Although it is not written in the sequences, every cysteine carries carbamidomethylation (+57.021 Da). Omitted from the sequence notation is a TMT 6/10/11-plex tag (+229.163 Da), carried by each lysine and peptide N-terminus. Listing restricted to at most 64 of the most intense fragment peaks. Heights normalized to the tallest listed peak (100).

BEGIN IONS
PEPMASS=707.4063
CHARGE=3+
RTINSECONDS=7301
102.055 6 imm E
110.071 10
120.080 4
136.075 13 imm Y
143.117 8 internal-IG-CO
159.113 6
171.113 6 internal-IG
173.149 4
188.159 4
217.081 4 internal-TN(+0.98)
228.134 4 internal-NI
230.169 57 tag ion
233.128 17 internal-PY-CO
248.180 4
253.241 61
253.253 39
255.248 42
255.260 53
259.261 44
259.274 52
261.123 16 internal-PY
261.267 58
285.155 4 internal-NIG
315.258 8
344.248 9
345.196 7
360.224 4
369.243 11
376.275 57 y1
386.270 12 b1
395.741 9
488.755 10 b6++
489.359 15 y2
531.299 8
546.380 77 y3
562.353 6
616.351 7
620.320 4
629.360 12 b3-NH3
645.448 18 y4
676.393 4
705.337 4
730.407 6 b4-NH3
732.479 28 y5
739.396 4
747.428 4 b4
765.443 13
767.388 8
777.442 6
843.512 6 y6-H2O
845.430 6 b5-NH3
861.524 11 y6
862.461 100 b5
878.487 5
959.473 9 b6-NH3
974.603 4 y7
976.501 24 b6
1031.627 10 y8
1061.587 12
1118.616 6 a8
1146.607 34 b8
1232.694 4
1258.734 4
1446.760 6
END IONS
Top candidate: RPYTN(+0.98)NIGLESVGLK
Estimated probability: 95%
Modified residues: deamidation on N5 | Elemental formula: C89[13C]8H160N22[15N]2O28 | Precursor error: -3.4 ppm | Explained intensity: 53% | Bonds covered: 12 of 14 | Precursor neutral mass: 2119.197 Da | Residues the ladder does not order: P2-T4

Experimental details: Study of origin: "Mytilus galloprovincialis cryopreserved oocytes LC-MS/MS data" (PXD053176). The sample was taken from Mytilus galloprovincialis. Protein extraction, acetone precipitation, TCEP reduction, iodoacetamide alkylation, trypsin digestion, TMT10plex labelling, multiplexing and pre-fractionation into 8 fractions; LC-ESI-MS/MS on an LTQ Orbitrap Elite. Cleaved with trypsin. Spectra from LTQ Orbitrap Elite.